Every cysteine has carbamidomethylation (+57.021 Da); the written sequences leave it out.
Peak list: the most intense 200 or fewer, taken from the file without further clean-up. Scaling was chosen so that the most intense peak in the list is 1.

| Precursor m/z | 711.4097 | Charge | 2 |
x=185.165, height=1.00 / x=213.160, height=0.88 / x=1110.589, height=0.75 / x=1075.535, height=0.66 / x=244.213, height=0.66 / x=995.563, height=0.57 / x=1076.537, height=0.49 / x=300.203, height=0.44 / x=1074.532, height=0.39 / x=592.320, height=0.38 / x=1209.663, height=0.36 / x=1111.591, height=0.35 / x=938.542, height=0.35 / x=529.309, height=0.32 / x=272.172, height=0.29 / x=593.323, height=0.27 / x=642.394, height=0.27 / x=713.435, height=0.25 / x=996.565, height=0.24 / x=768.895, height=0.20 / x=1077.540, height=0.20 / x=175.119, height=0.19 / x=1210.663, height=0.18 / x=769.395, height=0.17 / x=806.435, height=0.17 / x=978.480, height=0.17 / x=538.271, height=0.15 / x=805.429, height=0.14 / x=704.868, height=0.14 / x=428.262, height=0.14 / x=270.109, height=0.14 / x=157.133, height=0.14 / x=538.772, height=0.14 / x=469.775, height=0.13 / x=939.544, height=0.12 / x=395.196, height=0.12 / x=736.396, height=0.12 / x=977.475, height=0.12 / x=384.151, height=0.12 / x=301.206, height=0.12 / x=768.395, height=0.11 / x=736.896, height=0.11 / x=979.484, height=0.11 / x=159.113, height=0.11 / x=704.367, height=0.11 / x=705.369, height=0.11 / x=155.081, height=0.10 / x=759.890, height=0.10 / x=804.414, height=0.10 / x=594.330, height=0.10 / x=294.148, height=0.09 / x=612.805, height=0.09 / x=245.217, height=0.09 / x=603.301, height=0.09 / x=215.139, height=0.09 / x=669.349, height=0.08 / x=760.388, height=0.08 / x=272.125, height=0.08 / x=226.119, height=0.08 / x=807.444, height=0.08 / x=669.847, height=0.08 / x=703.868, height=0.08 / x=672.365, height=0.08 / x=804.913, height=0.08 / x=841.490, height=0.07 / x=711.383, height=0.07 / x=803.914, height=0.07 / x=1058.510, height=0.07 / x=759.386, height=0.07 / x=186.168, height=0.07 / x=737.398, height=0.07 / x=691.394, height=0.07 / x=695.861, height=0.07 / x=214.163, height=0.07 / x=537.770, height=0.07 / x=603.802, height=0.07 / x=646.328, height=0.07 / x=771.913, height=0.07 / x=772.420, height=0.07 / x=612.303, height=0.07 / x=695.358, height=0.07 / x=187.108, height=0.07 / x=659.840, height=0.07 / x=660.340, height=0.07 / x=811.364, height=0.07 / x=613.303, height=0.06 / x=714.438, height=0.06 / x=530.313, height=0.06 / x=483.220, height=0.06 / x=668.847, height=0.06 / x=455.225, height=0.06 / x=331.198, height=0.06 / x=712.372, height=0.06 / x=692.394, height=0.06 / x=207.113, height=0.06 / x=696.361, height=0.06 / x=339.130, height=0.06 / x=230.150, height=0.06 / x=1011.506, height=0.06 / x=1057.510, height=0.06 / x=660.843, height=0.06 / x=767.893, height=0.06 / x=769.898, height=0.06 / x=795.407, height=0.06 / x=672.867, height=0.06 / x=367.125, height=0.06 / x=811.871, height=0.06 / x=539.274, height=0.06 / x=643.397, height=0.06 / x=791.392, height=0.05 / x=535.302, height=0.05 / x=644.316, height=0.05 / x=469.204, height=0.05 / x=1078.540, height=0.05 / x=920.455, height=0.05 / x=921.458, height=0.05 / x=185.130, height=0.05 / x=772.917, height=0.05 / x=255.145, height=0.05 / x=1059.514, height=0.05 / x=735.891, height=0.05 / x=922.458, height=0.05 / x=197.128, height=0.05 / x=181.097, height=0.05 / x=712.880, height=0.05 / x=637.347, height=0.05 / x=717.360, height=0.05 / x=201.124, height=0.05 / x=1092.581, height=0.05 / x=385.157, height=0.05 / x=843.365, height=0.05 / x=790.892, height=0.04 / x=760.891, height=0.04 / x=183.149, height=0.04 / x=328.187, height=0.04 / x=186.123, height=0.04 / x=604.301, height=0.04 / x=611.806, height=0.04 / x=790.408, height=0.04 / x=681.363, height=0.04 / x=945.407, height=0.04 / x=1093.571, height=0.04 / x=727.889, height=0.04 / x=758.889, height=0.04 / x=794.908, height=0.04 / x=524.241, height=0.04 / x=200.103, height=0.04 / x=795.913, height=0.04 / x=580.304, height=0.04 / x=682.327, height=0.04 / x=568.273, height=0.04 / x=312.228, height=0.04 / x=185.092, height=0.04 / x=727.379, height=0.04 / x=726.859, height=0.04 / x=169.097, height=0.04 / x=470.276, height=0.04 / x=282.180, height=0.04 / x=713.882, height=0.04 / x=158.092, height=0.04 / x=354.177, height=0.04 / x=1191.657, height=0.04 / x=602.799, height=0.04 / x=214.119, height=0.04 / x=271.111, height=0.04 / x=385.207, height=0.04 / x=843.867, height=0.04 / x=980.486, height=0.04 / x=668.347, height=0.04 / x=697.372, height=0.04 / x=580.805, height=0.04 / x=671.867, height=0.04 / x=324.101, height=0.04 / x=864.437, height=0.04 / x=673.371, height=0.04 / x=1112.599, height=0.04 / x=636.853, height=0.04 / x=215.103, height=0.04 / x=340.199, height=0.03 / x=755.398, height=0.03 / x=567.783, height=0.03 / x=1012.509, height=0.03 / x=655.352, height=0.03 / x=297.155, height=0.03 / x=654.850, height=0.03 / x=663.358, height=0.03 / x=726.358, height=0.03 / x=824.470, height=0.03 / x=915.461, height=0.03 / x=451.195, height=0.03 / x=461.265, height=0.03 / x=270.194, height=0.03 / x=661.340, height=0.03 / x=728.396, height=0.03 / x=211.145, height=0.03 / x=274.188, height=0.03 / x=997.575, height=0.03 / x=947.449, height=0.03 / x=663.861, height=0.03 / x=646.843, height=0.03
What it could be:
* VLVDGPQAITGVPR - 99%
Mods: none
Monoisotopic mass: 1420.8038 Da
Matched intensity: 40%
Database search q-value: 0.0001
Observed mass: 1420.805 Da
Fragment annotation: 185.165 a2, 213.160 b2, 1110.589 y11, 995.563 y10, 1209.663 y12, 1111.591 y11 13C, 938.542 y9, 529.309 y5, 272.172 y2, 642.394 y6, 713.435 y7, 996.565 y10 13C, 175.119 y1, 1210.663 y12 13C, 428.262 y4, 270.109 int DGP, 157.133 int AI-CO, 469.775 y9++, 939.544 y9 13C, 155.081 int GP, 215.139 int IT, 272.125 int VDG, 226.119 int PQ, 841.490 y8, 186.168 a2 13C, 214.163 b2 13C, 187.108 int VD-CO, 714.438 y7 13C, 530.313 y5 13C, 643.397 y6 13C, 185.130 int AI, 255.145 y2-NH3, 197.128 int VP, 1092.581 y11-H2O, 328.187 int LVD, 1093.571 y11-NH3, 200.103 int QA, 312.228 b3, 470.276 y9++ 13C, 158.092 y1-NH3, 354.177 int GPQA, 1191.657 y12-H2O, 271.111 int DGP 13C, 385.207 int LVDG, 1112.599 y11 13C2, 215.103 int VD, 297.155 int PQA, 824.470 y8-NH3, 461.265 y9-NH3++, 997.575 y10 13C2

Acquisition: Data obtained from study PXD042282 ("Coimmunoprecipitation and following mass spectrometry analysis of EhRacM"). Taxonomy: Entamoeba histolytica HM-1:IMSS. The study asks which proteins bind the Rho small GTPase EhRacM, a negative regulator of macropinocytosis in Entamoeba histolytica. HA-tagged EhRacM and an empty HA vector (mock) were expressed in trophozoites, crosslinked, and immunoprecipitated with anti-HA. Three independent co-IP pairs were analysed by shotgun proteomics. Conditions of this sample: strain: HM-1:IMSS; material: trophozoites; genotype: empty vector (pEhEx-HA mock); treatment: DSP crosslinking; medium: BIS medium; extract: anti-HA co-immunoprecipitation eluate. The protein sample was treated with trypsin for digestion. Mass spectrometer: Orbitrap Fusion Lumos.